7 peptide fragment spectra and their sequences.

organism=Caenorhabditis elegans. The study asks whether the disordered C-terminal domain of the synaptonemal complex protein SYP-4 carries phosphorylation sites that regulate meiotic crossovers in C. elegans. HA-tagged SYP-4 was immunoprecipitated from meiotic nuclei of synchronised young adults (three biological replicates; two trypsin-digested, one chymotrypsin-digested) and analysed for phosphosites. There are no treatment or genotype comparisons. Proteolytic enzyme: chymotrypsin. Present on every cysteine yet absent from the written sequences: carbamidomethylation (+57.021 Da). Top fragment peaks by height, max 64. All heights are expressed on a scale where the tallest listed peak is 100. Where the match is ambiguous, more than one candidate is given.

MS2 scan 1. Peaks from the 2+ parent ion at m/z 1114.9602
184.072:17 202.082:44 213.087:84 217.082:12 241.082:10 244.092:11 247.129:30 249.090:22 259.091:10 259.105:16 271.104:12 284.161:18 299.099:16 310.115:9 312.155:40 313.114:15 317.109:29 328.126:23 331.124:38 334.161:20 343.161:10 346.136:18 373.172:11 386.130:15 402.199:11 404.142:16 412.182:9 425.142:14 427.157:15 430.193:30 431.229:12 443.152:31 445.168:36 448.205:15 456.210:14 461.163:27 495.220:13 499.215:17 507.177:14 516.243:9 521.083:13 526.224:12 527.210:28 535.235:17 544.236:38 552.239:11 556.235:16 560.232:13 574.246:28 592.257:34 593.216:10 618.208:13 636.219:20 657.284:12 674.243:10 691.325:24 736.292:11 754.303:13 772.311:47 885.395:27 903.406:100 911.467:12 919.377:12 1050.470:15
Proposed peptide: NSENVM(+15.99)TEEEFPDVGSGGSDL
Probability: 0.99
Protein match: NADH-ubiquinone oxidoreductase 75 kDa subunit, mitochondrial (nuo-5, Q9N4Y8)
Protein's organism: Caenorhabditis elegans
Ions assigned:
184.072 17 b2-H2O
202.082 44 b2
213.087 84 internal-PD
217.082 12 internal-SE
241.082 10 internal-EE-H2O
244.092 11 internal-EN
247.129 30 y2
249.090 22 internal-M(+15.99)T
259.091 10 internal-EE
259.105 16 internal-GSGG
271.104 12 unknown
284.161 18 unknown
299.099 16 unknown
310.115 9 unknown
312.155 40 internal-PDV
313.114 15 b3-H2O
317.109 29 internal-GGSD
328.126 23 unknown
331.124 38 b3
334.161 20 y3
343.161 10 internal-ENV
346.136 18 unknown
373.172 11 y4-H2O
386.130 15 unknown
402.199 11 unknown
404.142 16 unknown
412.182 9 unknown
425.142 14 unknown
427.157 15 b4-H2O
430.193 30 y5-H2O
431.229 12 unknown
443.152 31 unknown
445.168 36 b4
448.205 15 y5
456.210 14 internal-PDVGS
461.163 27 unknown
495.220 13 unknown
499.215 17 unknown
507.177 14 internal-M(+15.99)TEE
516.243 9 a5
521.083 13 unknown
526.224 12 b5-H2O
527.210 28 b5-NH3
535.235 17 y6
544.236 38 b5
552.239 11 unknown
556.235 16 unknown
560.232 13 unknown
574.246 28 y7-H2O
592.257 34 y7
593.216 10 unknown
618.208 13 unknown
636.219 20 unknown
657.284 12 unknown
674.243 10 b6-NH3
691.325 24 y8
736.292 11 unknown
754.303 13 unknown
772.311 47 unknown
885.395 27 y10-H2O
903.406 100 y10
911.467 12 unknown
919.377 12 unknown
1050.470 15 y11

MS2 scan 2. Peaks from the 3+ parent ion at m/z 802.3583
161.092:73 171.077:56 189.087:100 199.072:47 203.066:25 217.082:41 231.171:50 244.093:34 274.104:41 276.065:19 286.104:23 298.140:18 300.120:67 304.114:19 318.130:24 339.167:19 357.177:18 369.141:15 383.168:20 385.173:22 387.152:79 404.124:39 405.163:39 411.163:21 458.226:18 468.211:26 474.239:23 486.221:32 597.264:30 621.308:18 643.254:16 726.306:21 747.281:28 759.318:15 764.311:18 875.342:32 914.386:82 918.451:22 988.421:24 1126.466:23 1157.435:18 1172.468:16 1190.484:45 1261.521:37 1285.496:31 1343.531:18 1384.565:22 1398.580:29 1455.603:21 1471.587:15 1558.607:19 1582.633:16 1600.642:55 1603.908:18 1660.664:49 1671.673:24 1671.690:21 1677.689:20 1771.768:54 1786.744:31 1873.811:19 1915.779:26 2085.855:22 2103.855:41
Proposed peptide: TSESVSEGHPDKMCDQISDAVL
Probability: 0.90
Ions assigned:
161.092 73 a2
171.077 56 b2-H2O
189.087 100 b2
199.072 47 unknown
203.066 25 unknown
217.082 41 unknown
231.171 50 y2
244.093 34 unknown
274.104 41 internal-SEG
276.065 19 unknown
286.104 23 internal-SES-H2O
298.140 18 unknown
300.120 67 b3-H2O
304.114 19 internal-SES
318.130 24 b3
339.167 19 unknown
357.177 18 internal-DQI
369.141 15 unknown
383.168 20 unknown
385.173 22 unknown
387.152 79 b4-H2O
404.124 39 internal-CDQ
405.163 39 b4
411.163 21 internal-SEGH
458.226 18 unknown
468.211 26 unknown
474.239 23 unknown
486.221 32 b5-H2O
597.264 30 unknown
621.308 18 unknown
643.254 16 unknown
726.306 21 unknown
747.281 28 internal-PDKMCD
759.318 15 b8-H2O
764.311 18 b14-H2O++
875.342 32 unknown
914.386 82 b9
918.451 22 unknown
988.421 24 unknown
1126.466 23 b11
1157.435 18 unknown
1172.468 16 unknown
1190.484 45 unknown
1261.521 37 unknown
1285.496 31 unknown
1343.531 18 unknown
1384.565 22 unknown
1398.580 29 unknown
1455.603 21 unknown
1471.587 15 unknown
1558.607 19 unknown
1582.633 16 unknown
1600.642 55 unknown
1603.908 18 unknown
1660.664 49 b15
1671.673 24 unknown
1671.690 21 unknown
1677.689 20 unknown
1771.768 54 unknown
1786.744 31 unknown
1873.811 19 unknown
1915.779 26 unknown
2085.855 22 b19-H2O
2103.855 41 b19

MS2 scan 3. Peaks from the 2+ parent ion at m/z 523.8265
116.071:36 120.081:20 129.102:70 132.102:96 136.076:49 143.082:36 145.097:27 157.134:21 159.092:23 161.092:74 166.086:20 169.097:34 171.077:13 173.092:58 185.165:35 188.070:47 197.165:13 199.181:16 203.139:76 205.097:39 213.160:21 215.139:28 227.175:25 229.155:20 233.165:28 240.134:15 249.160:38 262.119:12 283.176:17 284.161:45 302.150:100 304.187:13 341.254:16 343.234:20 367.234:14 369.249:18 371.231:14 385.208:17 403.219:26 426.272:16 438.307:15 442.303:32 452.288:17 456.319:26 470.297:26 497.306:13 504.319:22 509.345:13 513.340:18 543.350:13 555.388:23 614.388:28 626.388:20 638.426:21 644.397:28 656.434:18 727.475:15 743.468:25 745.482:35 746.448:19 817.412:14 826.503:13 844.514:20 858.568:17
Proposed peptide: STLTKLVTAL
Probability: 0.99
Protein match: Inositol-3-phosphate synthase (inos-1, G5ED01)
Protein's organism: Caenorhabditis elegans
Ions assigned:
116.071 36 unknown
120.081 20 unknown
129.102 70 unknown
132.102 96 y1
136.076 49 unknown
143.082 36 unknown
145.097 27 unknown
157.134 21 unknown
159.092 23 unknown
161.092 74 a2
166.086 20 unknown
169.097 34 unknown
171.077 13 b2-H2O
173.092 58 unknown
185.165 35 unknown
188.070 47 unknown
197.165 13 unknown
199.181 16 unknown
203.139 76 y2
205.097 39 unknown
213.160 21 unknown
215.139 28 unknown
227.175 25 unknown
229.155 20 unknown
233.165 28 unknown
240.134 15 unknown
249.160 38 unknown
262.119 12 unknown
283.176 17 unknown
284.161 45 b3-H2O
302.150 100 unknown
304.187 13 y3
341.254 16 internal-KLV
343.234 20 internal-LTK
367.234 14 unknown
369.249 18 unknown
371.231 14 unknown
385.208 17 b4-H2O
403.219 26 b4
426.272 16 unknown
438.307 15 unknown
442.303 32 internal-TKLV
452.288 17 unknown
456.319 26 internal-LTKL
470.297 26 unknown
497.306 13 unknown
504.319 22 unknown
509.345 13 unknown
513.340 18 unknown
543.350 13 unknown
555.388 23 unknown
614.388 28 unknown
626.388 20 b6-H2O
638.426 21 unknown
644.397 28 b6
656.434 18 unknown
727.475 15 y7-H2O
743.468 25 b7
745.482 35 y7
746.448 19 unknown
817.412 14 unknown
826.503 13 b8-H2O
844.514 20 b8
858.568 17 y8

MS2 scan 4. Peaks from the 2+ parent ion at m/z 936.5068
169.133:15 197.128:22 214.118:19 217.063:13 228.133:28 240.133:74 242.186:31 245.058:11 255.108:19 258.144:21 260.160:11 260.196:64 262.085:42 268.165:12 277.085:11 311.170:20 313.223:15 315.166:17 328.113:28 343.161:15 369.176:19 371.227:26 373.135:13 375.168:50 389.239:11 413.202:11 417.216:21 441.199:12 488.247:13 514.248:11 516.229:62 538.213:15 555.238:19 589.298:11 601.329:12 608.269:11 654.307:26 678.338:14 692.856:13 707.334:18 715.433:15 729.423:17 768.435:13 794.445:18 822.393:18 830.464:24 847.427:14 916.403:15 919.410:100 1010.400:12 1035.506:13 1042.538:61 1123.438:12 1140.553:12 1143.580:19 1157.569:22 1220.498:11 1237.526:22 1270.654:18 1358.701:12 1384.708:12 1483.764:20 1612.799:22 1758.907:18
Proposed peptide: IKASNSKTPDDINVEKL
Probability: 0.99
Protein match: Mitochondrial Ribosomal Protein, Small (mrps-22, Q9U3Q0)
Protein's organism: Caenorhabditis elegans
Ions assigned:
169.133 15 unknown
197.128 22 unknown
214.118 19 unknown
217.063 13 unknown
228.133 28 unknown
240.133 74 unknown
242.186 31 b2
245.058 11 unknown
255.108 19 unknown
258.144 21 unknown
260.160 11 unknown
260.196 64 y2
262.085 42 unknown
268.165 12 unknown
277.085 11 unknown
311.170 20 unknown
313.223 15 b3
315.166 17 unknown
328.113 28 internal-PDD
343.161 15 internal-DIN
369.176 19 unknown
371.227 26 y3-H2O
373.135 13 unknown
375.168 50 unknown
389.239 11 y3
413.202 11 unknown
417.216 21 unknown
441.199 12 internal-PDDI
488.247 13 unknown
514.248 11 unknown
516.229 62 unknown
538.213 15 unknown
555.238 19 internal-PDDIN
589.298 11 unknown
601.329 12 b6
608.269 11 unknown
654.307 26 internal-PDDINV
678.338 14 unknown
692.856 13 b13++
707.334 18 unknown
715.433 15 y6
729.423 17 b7
768.435 13 unknown
794.445 18 unknown
822.393 18 unknown
830.464 24 b8
847.427 14 unknown
916.403 15 unknown
919.410 100 unknown
1010.400 12 unknown
1035.506 13 unknown
1042.538 61 b10
1123.438 12 unknown
1140.553 12 b11-NH3
1143.580 19 y10
1157.569 22 b11
1220.498 11 unknown
1237.526 22 unknown
1270.654 18 b12
1358.701 12 y12
1384.708 12 b13
1483.764 20 b14
1612.799 22 b15
1758.907 18 y16

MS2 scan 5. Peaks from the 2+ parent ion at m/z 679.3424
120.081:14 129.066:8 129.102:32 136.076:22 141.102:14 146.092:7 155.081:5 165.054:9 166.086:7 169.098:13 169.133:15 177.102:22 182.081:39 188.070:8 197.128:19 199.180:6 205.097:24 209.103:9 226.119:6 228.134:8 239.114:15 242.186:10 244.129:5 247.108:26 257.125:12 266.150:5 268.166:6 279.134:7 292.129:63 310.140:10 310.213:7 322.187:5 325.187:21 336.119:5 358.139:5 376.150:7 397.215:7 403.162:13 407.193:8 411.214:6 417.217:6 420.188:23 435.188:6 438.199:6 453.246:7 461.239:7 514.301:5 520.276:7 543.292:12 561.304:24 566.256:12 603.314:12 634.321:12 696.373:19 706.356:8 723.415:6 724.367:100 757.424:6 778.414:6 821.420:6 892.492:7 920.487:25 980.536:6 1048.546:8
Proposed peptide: GFLKDYPVQQY
Probability: 0.99
Protein match: Isobutyryl-CoA dehydrogenase, mitochondrial (acdh-9, Q95YB2)
Protein's organism: Caenorhabditis elegans
Ions assigned:
120.081 14 F immonium
129.066 8 unknown
129.102 32 unknown
136.076 22 Y immonium
141.102 14 unknown
146.092 7 unknown
155.081 5 unknown
165.054 9 unknown
166.086 7 unknown
169.098 13 unknown
169.133 15 unknown
177.102 22 a2
182.081 39 y1
188.070 8 unknown
197.128 19 unknown
199.180 6 unknown
205.097 24 b2
209.103 9 unknown
226.119 6 unknown
228.134 8 unknown
239.114 15 unknown
242.186 10 unknown
244.129 5 unknown
247.108 26 unknown
257.125 12 unknown
266.150 5 unknown
268.166 6 unknown
279.134 7 unknown
292.129 63 y2-H2O
310.140 10 y2
310.213 7 unknown
322.187 5 unknown
325.187 21 internal-PVQ
336.119 5 unknown
358.139 5 unknown
376.150 7 internal-DYP
397.215 7 unknown
403.162 13 unknown
407.193 8 internal-KDY
411.214 6 b7++
417.217 6 unknown
420.188 23 y3-H2O
435.188 6 unknown
438.199 6 y3
453.246 7 internal-PVQQ
461.239 7 unknown
514.301 5 unknown
520.276 7 internal-LKDY
543.292 12 b5-H2O
561.304 24 b5
566.256 12 unknown
603.314 12 unknown
634.321 12 y5
696.373 19 a6
706.356 8 b6-H2O
723.415 6 unknown
724.367 100 b6
757.424 6 unknown
778.414 6 unknown
821.420 6 b7
892.492 7 a8
920.487 25 b8
980.536 6 unknown
1048.546 8 b9

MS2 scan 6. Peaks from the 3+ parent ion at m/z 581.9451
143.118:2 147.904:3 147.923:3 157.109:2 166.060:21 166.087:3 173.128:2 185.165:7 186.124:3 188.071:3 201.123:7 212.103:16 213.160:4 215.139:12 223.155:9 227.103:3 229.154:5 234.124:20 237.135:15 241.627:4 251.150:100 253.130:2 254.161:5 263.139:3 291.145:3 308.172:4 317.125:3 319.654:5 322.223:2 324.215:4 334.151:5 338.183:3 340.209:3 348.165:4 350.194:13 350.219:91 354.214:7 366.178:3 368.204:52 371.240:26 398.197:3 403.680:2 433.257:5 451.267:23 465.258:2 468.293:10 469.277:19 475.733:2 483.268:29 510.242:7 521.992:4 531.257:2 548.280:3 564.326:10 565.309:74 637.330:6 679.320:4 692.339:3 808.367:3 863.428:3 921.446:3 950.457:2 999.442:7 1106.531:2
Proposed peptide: RDTHQGQLEERMPF
Probability: 0.90
Protein match: Sulfatase domain-containing protein (CELE_Y41E3.1, O62436)
Protein's organism: Caenorhabditis elegans
Ions assigned:
143.118 2 unknown
147.904 3 unknown
147.923 3 unknown
157.109 2 unknown
166.060 21 unknown
166.087 3 y1
173.128 2 unknown
185.165 7 unknown
186.124 3 unknown
188.071 3 unknown
201.123 7 unknown
212.103 16 unknown
213.160 4 unknown
215.139 12 unknown
223.155 9 unknown
227.103 3 unknown
229.154 5 unknown
234.124 20 unknown
237.135 15 unknown
241.627 4 unknown
251.150 100 unknown
253.130 2 unknown
254.161 5 unknown
263.139 3 y2
291.145 3 unknown
308.172 4 unknown
317.125 3 unknown
319.654 5 b5++
322.223 2 unknown
324.215 4 unknown
334.151 5 unknown
338.183 3 unknown
340.209 3 unknown
348.165 4 b6++
350.194 13 unknown
350.219 91 unknown
354.214 7 unknown
366.178 3 unknown
368.204 52 unknown
371.240 26 unknown
398.197 3 unknown
403.680 2 b7-NH3++
433.257 5 unknown
451.267 23 unknown
465.258 2 unknown
468.293 10 unknown
469.277 19 unknown
475.733 2 unknown
483.268 29 unknown
510.242 7 b4
521.992 4 unknown
531.257 2 unknown
548.280 3 unknown
564.326 10 unknown
565.309 74 unknown
637.330 6 unknown
679.320 4 y5
692.339 3 unknown
808.367 3 y6
863.428 3 unknown
921.446 3 y7
950.457 2 unknown
999.442 7 unknown
1106.531 2 y9

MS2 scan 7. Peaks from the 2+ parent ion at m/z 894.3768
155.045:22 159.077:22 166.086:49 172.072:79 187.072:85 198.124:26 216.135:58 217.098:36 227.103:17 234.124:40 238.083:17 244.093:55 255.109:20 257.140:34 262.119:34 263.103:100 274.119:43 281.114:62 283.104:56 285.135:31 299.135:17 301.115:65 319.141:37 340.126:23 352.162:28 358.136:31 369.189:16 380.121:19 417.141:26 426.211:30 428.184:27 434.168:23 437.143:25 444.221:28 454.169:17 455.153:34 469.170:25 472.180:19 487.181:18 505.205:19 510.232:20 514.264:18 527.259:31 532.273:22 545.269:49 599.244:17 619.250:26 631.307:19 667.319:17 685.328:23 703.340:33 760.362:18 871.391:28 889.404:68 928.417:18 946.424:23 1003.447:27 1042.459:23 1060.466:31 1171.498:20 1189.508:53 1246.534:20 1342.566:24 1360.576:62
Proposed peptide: GNSKGTSAGEGGGEGNFDF
Probability: 0.99
Protein match: Synaptonemal complex protein 4 (syp-4, Q9N5K3)
Protein's organism: Caenorhabditis elegans
Ions assigned:
155.045 22 b2-NH3
159.077 22 internal-GT
166.086 49 y1
172.072 79 b2
187.072 85 internal-GE
198.124 26 internal-SK-H2O
216.135 58 internal-SK
217.098 36 unknown
227.103 17 unknown
234.124 40 internal-NF-CO
238.083 17 unknown
244.093 55 internal-GEG
255.109 20 unknown
257.140 34 unknown
262.119 34 internal-NF
263.103 100 y2-H2O
274.119 43 unknown
281.114 62 y2
283.104 56 internal-EGN-H2O
285.135 31 unknown
299.135 17 unknown
301.115 65 internal-EGN
319.141 37 internal-GNF
340.126 23 unknown
352.162 28 unknown
358.136 31 internal-GEGN
369.189 16 b4-H2O
380.121 19 unknown
417.141 26 unknown
426.211 30 b5-H2O
428.184 27 y3
434.168 23 internal-GNFD
437.143 25 unknown
444.221 28 b5
454.169 17 unknown
455.153 34 unknown
469.170 25 unknown
472.180 19 unknown
487.181 18 unknown
505.205 19 unknown
510.232 20 unknown
514.264 18 unknown
527.259 31 b6-H2O
532.273 22 unknown
545.269 49 b6
599.244 17 y5
619.250 26 unknown
631.307 19 unknown
667.319 17 unknown
685.328 23 b8-H2O
703.340 33 b8
760.362 18 b9
871.391 28 b10-H2O
889.404 68 b10
928.417 18 b11-H2O
946.424 23 b11
1003.447 27 b12
1042.459 23 b13-H2O
1060.466 31 b13
1171.498 20 b14-H2O
1189.508 53 b14
1246.534 20 b15
1342.566 24 b16-H2O
1360.576 62 b16